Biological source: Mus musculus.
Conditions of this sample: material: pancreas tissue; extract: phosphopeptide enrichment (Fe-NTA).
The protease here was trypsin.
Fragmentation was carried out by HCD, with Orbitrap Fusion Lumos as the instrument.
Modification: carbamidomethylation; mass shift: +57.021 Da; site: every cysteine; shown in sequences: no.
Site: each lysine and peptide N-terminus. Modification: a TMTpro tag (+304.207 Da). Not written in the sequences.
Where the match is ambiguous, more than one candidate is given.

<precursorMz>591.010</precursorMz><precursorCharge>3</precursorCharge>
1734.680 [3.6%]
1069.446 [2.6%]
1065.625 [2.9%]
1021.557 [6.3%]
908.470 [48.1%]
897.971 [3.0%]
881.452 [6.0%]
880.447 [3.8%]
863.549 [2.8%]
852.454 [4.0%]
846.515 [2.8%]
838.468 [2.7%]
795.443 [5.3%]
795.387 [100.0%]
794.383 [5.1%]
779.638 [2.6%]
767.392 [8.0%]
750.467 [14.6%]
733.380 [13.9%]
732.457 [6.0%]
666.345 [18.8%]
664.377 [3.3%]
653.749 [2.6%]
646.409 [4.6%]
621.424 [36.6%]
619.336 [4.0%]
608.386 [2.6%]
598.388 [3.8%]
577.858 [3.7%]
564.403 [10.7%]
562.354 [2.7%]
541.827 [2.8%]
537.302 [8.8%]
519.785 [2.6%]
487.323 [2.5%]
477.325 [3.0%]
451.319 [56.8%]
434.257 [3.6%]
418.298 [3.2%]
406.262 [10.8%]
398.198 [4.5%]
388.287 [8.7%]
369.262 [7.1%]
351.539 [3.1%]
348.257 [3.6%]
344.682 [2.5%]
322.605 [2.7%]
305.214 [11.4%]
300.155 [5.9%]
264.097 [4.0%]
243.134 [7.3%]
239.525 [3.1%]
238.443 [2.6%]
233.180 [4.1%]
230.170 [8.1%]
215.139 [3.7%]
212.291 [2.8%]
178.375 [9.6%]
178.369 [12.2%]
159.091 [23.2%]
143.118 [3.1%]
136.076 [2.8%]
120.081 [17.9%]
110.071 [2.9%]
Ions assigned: {"451.319": "y1+", "564.403": "y2+", "621.424": "y3+", "750.467": "y4+", "863.549": "y5+", "406.262": "b1+", "537.302": "b2+", "666.345": "b3+", "795.387": "b4+", "908.470": "b5+", "1021.557": "b6+", "732.457": "y4-H2O+", "767.392": "a4+", "215.139": "int(EI-CO)", "243.134": "int(EI)", "300.155": "int(LEG)", "305.214": "cleaved tag"}
ID: TMEEILEGLK
Confidence: 0.99
Elemental formula: C66[13C]14H137N13[15N]4O24S
Matched intensity: 61%
Bonds covered: 9 of 9
Protein match: Serine protease inhibitor A3K (Serpina3k, P07759)
Observed mass: 1770.008 Da